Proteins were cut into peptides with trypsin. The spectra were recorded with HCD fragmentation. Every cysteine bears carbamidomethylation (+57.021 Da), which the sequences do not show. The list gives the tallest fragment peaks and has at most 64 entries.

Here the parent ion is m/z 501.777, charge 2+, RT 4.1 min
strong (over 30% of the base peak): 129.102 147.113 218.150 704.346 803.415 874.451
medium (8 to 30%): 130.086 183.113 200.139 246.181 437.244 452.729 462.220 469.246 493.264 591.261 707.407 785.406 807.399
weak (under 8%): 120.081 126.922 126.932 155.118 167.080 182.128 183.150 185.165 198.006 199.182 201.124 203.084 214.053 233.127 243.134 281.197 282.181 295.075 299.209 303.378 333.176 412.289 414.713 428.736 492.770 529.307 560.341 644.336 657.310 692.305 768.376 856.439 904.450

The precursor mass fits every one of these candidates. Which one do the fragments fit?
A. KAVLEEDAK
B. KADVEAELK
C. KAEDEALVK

KAVLEEDAK, option A. Number of matched b and y ions: 13 for A, 5 for B and 6 for C.

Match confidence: high
Ion assignments: y1-H2O (129.102); y1-NH3 (130.086); y1 (147.113); b2-H2O (182.128); b2-NH3 (183.113); b2 (200.139); y2-NH3 (201.124); y2 (218.150); internal-LE (243.134); b3-H2O (281.197); b3-NH3 (282.181); b3 (299.209); y3 (333.176); b4 (412.289); y4 (462.220); prec-H2O^2 (492.770); prec-NH3^2 (493.264); y5 (591.261); y6 (704.346); b7-NH3 (768.376); b7 (785.406); y7 (803.415); b8 (856.439); y8 (874.451)
Apparently also in the isolation window: VPYDKPER (2+), giving y4 (529.307); y5 (644.336); y6 (807.399); y7 (904.450)